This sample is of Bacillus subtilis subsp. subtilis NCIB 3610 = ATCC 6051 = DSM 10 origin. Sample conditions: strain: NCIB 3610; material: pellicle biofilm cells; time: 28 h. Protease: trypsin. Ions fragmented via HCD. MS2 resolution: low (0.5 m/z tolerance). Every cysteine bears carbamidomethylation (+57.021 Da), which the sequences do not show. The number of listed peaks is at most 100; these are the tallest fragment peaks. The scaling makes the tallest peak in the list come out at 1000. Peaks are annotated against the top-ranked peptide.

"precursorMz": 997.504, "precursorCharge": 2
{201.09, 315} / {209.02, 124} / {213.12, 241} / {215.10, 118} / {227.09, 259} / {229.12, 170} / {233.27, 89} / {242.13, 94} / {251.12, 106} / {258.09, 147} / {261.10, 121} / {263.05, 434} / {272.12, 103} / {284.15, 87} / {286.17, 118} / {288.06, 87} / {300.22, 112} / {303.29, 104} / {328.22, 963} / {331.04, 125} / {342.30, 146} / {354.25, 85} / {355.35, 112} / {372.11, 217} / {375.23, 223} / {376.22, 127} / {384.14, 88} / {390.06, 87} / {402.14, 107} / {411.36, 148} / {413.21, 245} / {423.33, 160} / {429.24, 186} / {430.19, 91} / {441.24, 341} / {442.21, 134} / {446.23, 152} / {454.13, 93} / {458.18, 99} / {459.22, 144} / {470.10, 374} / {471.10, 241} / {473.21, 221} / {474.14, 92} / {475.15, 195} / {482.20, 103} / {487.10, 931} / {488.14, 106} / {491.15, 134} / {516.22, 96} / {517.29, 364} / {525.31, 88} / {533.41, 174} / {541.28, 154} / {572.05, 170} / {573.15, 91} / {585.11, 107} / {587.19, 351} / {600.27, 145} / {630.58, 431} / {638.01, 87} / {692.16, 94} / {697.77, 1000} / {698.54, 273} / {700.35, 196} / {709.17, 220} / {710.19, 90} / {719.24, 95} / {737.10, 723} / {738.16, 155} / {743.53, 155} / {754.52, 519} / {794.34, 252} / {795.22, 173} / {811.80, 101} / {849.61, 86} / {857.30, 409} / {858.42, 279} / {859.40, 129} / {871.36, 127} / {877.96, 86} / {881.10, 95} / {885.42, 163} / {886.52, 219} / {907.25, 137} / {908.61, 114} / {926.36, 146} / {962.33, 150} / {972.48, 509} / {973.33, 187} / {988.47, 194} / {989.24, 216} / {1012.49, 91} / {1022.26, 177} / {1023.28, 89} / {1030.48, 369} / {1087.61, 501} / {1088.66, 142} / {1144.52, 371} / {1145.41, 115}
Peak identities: 473.21 y4, 587.19 y5, 700.35 y6, 886.52 y7, 487.10 y8++, 1030.48 y9, 1144.52 y10, 213.12 b2, 328.22 b3, 441.24 b4, 1012.49 y9-H2O, 300.22 a3, 413.21 a4, 988.47 parent-H2O++, 442.21 b4 13C, 474.14 y4 13C, 1145.41 y10 13C
Candidate sequences:
  IVDIFDFNGSWINGLQR 0.90
Chemical formula: C92H136N24O26 | Share of listed intensity explained: 25% | Bonds covered: 10 of 16 | Source protein: Uncharacterized protein YqeH (yqeH, P54453)